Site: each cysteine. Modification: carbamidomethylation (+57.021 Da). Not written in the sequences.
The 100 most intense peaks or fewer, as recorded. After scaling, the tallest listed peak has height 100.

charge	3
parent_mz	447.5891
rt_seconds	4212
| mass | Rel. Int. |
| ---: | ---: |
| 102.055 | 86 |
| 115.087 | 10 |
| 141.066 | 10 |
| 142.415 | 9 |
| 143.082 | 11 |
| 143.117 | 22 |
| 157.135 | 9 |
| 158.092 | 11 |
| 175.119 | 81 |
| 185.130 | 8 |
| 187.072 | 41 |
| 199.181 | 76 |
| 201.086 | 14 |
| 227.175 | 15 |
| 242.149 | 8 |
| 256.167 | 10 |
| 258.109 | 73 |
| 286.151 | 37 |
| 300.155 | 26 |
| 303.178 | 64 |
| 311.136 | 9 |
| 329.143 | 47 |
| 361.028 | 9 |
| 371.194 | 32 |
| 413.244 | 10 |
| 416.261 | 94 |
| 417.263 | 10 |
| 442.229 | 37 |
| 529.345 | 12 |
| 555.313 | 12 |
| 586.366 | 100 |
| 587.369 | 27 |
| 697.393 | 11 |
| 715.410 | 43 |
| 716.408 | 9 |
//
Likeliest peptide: IIADAAAEGLIQR [99%]
PTMs: none
Elemental formula: C58H101N17O19
Theoretical neutral mass: 1339.7460 Da
Precursor error: -0.4 ppm
Intensity explained: 89%
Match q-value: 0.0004
From protein: Small ribosomal subunit protein uS2 (rpsB, A0A147EVH8)
Protein positions: 217-229
Observed mass: 1339.745 Da
Fragment ions:
102.055 imm E
115.087 int(AA-CO)
143.082 int(AA)
157.135 int(IA-CO)
158.092 y1-NH3
175.119 y1
185.130 int(IA)
187.072 int(AD)
199.181 a2
201.086 int(AE)
227.175 b2
242.149 int(IQ)
258.109 int(ADA)
286.151 y2-NH3
300.155 int(IAD)
303.178 y2
329.143 int(ADAA)
371.194 int(IADA)
416.261 y3
417.263 y3 isotope
529.345 y4
555.313 b6
586.366 y5
587.369 y5 isotope
697.393 y6-H2O
715.410 y6
716.408 y6 isotope

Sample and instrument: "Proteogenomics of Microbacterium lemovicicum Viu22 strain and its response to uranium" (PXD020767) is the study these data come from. The biological material was derived from Microbacterium sp. LEw-1055. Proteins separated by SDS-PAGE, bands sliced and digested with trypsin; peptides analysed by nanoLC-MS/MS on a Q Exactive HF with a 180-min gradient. The sample: strain: Viu22. Protease used: trypsin. The peptides were measured on Q Exactive HF.